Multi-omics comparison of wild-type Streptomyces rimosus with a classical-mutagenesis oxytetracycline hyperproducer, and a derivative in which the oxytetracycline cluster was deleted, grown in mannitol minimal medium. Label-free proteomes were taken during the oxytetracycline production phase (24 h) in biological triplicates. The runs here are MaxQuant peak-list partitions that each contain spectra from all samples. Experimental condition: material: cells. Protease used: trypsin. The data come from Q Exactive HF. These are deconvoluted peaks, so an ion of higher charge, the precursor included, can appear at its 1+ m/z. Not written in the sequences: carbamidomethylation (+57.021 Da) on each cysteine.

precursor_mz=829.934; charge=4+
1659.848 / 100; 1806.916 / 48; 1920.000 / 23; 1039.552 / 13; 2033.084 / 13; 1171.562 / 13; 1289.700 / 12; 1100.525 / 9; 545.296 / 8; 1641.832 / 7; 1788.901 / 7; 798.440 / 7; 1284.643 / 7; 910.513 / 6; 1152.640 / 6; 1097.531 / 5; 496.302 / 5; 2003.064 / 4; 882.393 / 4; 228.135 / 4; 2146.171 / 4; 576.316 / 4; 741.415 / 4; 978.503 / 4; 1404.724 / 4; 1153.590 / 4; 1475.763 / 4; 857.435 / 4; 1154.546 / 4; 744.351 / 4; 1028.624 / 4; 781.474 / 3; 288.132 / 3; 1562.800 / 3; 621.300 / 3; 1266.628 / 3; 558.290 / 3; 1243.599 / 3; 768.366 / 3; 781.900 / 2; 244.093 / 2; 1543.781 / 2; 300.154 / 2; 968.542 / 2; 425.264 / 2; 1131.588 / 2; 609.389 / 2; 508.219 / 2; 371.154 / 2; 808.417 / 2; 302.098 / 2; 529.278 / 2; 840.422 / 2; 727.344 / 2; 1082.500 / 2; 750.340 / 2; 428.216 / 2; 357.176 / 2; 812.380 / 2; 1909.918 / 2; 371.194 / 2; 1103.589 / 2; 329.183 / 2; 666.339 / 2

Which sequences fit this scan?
{"NLTQTGEIADGALLIFPSADHLEETAIAHIR": 0.99}

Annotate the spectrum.
y(3) (425.264), y(4) (496.302), y(5) (609.389), y(7) (781.474), y(8) (910.513), y(9) (1039.552), y(10) (1152.640), y(11) (1289.700), y(12) (1404.724), y(13) (1475.763), y(14) (1562.800), y(14)++ (781.900), y(15) (1659.848), y(16) (1806.916), y(17) (1920.000), y(18) (2033.084), y(19) (2146.171), b(2) (228.135), b(3) (329.183), b(5) (558.290), b(7) (744.351), b(8) (857.435), b(11) (1100.525), b(12) (1171.562), b(13) (1284.643), y(15)-H2O (1641.832), y(16)-H2O (1788.901), b(13)-H2O (1266.628), int. ADG (244.093), int. GEI (300.154), int. IADG (357.176), int. PSAD (371.154), int. GEIA (371.194), int. PSADH (508.219), int. PSADHL (621.300)

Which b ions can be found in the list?
b2, b3, b5, b7, b8, b11, b12 and b13.

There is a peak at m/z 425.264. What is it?
m/z 425.264 is assigned as y(3), that is, the last 3 residues (HIR), charge 1+.